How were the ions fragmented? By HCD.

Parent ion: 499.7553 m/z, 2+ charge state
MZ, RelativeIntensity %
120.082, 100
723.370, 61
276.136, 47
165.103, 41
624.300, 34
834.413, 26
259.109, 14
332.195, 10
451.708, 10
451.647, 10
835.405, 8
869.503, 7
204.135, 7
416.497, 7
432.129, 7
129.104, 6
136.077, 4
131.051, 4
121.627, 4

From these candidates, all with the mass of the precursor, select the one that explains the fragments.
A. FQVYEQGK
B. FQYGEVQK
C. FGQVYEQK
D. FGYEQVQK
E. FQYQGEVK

The answer is A. The number of matched b and y ions is 5 for A, 2 for B, 0 for C, 0 for D and 2 for E.

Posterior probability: 0.99
Labelled peaks: immonium F (120.08), y1-H2O (129.10), immonium Y (136.08), y2 (204.14), b2-NH3 (259.11), b2 (276.14), y3 (332.20), y5 (624.30), y6 (723.37)